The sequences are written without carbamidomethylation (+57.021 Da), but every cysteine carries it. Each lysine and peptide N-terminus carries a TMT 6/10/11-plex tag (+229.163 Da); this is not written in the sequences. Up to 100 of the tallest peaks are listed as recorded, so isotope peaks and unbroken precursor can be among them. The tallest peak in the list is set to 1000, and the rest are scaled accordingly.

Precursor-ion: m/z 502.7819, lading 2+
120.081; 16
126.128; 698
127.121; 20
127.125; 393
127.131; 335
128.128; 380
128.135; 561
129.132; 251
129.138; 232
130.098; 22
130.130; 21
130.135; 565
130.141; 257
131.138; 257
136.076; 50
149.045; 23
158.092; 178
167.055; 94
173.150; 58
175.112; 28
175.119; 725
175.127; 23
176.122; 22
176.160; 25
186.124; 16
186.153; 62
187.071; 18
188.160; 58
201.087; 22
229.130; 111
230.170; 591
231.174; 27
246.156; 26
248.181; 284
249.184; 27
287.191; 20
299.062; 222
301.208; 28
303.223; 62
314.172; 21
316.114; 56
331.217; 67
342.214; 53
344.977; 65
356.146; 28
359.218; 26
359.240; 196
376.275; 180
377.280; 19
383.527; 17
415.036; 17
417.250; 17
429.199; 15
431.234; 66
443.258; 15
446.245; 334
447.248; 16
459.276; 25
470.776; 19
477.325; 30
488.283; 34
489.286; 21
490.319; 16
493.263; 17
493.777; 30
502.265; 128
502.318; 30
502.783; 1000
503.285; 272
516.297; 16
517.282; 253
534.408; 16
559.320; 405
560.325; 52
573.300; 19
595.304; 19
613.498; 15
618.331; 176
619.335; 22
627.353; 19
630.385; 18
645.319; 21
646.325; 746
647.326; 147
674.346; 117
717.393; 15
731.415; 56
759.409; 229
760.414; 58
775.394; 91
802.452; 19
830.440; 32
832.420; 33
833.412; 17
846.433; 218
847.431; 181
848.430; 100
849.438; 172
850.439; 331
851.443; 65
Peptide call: TDAELAR
Confidence in the match: near certain, 99%
Other possibilities: n/a
Modifications: only the fixed ones; Bonds covered: 6 of 6; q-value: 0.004; Organism: Homo sapiens; Observed mass: 1003.549 Da; Peptide ends: one end was not made by the enzyme; Order taken from the database: none
Peak annotations:
  175.119 y1
  246.156 y2
  359.240 y3
  488.283 y4
  559.320 y5
  674.346 y6
  331.217 b1
  446.245 b2
  517.282 b3
  646.325 b4
  759.409 b5
  830.440 b6
  158.092 y1-NH3
  229.130 y2-NH3
  342.214 y3-NH3
  303.223 a1
  618.331 a4
  731.415 a5
  802.452 a6
  493.777 p-H2O++
  502.783 p++
  187.071 DA internal
  201.087 AE internal
  314.172 AEL internal
  316.114 DAE internal
  429.199 DAEL internal
  230.170 tag ion
  126.128 reporter
  127.121 reporter
  127.125 reporter
  127.131 reporter
  128.128 reporter
  128.135 reporter
  129.132 reporter
  129.138 reporter
  130.130 reporter
  130.135 reporter
  130.141 reporter
  131.138 reporter
  176.122 y1 13C
  231.174 tag ion 13C
  447.248 b2 13C
  489.286 y4 13C
  503.285 p++ 13C
  560.325 y5 13C
  619.335 a4 13C
  647.326 b4 13C
  760.414 b5 13C

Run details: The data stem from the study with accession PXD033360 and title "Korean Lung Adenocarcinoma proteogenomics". Origin (species): Homo sapiens. The sample: material: lung tissue; clinical group: never-smoker lung adenocarcinoma without EGFR or ALK alteration; extract: tryptic peptides, high-pH reversed-phase fraction, global proteome; fraction: 11. enzyme=trypsin. The mass spectrometer used was Q Exactive, with HCD as the fragmentation method.